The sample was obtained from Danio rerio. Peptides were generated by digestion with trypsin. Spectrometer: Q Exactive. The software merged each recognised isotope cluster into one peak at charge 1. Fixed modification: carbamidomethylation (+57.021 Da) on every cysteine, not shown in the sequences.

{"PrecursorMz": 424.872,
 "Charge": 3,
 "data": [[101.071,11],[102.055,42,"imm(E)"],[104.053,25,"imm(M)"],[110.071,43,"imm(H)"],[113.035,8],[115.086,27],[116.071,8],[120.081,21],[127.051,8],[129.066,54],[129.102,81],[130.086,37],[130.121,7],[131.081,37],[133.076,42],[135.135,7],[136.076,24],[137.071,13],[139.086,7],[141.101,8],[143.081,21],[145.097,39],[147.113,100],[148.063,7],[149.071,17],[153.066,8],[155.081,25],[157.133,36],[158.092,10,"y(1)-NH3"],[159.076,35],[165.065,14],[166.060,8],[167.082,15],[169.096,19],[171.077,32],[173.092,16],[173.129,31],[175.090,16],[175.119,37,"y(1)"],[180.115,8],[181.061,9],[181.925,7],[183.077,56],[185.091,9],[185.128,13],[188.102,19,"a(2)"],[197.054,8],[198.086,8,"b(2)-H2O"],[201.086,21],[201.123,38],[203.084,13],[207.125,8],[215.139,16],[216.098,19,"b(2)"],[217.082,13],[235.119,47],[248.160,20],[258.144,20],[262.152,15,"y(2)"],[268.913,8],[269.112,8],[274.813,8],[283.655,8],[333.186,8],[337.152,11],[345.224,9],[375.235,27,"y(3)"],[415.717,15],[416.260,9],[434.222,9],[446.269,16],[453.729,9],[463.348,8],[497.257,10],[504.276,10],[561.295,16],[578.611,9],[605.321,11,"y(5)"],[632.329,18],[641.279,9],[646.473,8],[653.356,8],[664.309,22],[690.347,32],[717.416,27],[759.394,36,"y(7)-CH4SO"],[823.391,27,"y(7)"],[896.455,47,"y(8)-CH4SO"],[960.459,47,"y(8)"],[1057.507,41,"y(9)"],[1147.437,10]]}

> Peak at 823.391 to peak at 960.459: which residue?
The spacing of 137.068 matches histidine (H), whose residue mass is 137.059.

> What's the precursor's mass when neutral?
1271.594 Da, the result of (m/z minus 1.00728) times 3.

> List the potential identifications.
TNPHAM[Oxidation]ETISR
Confidence: high

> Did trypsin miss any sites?
None were missed.